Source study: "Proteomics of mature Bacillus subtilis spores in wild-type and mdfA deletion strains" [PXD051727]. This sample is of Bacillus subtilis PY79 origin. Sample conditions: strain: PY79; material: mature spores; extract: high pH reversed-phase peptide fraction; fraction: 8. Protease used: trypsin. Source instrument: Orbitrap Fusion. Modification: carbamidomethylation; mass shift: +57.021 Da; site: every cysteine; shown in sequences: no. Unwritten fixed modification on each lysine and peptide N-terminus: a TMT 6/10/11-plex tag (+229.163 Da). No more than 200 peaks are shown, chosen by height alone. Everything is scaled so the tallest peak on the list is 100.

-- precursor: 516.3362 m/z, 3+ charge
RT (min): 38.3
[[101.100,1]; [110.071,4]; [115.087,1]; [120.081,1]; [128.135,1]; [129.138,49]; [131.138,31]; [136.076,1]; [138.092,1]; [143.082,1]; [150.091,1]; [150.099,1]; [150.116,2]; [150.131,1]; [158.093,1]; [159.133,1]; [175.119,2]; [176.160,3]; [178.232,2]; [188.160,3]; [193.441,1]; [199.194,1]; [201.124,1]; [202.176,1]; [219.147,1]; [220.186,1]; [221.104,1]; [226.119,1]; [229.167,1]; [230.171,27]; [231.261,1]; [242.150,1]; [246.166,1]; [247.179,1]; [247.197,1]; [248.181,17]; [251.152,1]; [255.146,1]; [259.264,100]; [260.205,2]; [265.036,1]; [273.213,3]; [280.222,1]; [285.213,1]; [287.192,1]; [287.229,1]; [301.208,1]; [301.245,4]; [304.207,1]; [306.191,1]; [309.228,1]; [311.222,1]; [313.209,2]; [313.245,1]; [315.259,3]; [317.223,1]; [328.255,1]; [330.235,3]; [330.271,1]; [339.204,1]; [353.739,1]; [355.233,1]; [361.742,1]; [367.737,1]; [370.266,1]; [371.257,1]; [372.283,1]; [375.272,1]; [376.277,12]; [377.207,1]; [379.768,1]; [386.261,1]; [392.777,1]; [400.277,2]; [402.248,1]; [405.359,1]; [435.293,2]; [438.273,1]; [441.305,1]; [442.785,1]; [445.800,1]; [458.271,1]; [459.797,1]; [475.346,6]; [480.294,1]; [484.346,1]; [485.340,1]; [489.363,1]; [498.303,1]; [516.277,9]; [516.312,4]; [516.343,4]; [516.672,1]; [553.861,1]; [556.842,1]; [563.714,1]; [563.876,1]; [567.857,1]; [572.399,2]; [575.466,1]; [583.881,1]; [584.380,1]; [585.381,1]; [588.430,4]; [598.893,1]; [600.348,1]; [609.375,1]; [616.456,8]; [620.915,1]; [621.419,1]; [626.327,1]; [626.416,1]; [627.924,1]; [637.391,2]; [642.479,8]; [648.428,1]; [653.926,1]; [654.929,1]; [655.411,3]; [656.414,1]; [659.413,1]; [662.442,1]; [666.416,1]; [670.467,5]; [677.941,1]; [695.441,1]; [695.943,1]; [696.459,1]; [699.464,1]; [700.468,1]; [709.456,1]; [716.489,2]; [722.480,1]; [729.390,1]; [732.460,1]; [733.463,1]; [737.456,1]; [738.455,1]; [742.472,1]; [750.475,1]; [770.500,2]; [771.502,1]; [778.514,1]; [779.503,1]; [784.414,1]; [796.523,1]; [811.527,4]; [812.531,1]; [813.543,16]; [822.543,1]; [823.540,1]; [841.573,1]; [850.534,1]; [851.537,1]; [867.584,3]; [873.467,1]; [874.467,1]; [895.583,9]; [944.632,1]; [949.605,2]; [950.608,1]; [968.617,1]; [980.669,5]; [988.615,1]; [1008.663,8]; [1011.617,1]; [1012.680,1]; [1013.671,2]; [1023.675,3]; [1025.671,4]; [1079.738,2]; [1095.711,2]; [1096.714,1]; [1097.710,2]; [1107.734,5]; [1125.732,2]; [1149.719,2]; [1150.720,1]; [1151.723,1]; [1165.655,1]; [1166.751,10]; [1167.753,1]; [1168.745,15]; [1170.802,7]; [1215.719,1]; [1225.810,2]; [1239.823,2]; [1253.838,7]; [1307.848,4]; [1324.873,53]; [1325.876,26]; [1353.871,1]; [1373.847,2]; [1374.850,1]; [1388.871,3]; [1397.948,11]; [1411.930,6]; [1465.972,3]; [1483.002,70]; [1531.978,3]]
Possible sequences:
* M[Oxidation]KPQLVK (fairly confident)
Modified residues: oxidation on M1; Monoisotopic mass: 1545.9885 Da; Error: -1.1 ppm; Backbone bonds with an ion: 6 of 6; Species: Bacillus subtilis; Measured neutral mass: 1545.987 Da
Fragment annotation:
tag reporter	129.138
tag reporter	131.138
intact tag	230.171
y5	813.543
y1	376.277
b4-CH4SO	895.583
b5-CH4SO	1008.663
y6	1170.802
y2	475.346
b6-CH4SO	1107.734
b2-CH4SO	670.467
y3	588.430
parent 3+	516.343
y4	716.489
y4-NH3	699.464
b4 2+	480.294
tag reporter	128.135
parent 3+ isotope	516.672
b2 2+	367.737
y5-NH3	796.523
b1	377.207
y4-NH3 isotope	700.468